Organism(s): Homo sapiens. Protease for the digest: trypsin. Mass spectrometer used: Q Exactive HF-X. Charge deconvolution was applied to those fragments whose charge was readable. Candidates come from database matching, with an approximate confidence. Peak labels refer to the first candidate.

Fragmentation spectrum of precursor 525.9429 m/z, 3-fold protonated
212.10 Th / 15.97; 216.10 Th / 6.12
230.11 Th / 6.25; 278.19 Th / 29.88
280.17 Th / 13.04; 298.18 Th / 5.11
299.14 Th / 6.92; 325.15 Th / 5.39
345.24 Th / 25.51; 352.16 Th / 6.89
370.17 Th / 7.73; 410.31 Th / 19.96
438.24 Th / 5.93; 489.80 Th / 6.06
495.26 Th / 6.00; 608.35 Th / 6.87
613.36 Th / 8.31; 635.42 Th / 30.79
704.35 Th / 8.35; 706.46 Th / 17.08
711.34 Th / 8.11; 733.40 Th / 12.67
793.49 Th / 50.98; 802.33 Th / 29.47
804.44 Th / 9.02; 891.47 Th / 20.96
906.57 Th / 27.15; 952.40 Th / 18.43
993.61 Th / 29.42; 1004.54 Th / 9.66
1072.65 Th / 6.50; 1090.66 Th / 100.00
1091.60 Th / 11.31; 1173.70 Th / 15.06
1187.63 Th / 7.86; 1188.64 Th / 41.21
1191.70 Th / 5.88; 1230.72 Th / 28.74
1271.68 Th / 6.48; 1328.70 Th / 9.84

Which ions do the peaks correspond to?
410.31 = y3+ +PK[Label:2H(4)]R[Label:13C(6)], 733.40 = y6+ +GVS[Phospho], 804.44 = y7+ +A, 891.47 = y8+ +S, 1091.60 = y10+ +SL, 1188.64 = y11+ +P, 230.11 = b3+ +ASA, 635.42 = y6-H3PO4+, 706.46 = y7-H3PO4+, 793.49 = y8-H3PO4+, 906.57 = y9-H3PO4+, 993.61 = y10-H3PO4+, 1090.66 = y11-H3PO4+, 1191.70 = y12-H3PO4+, 1271.68 = y12-H2O+, 1328.70 = y13-H2O+, 212.10 = b3-H2O+, 370.17 = b5-H2O+, 216.10 = int SAG, 280.17 = int PSL-H2O, 298.18 = int PSL

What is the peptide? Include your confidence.
ASAGTPSLSAGVS[Phospho]PK[Label:2H(4)]R[Label:13C(6)]
Assignment confidence: 99%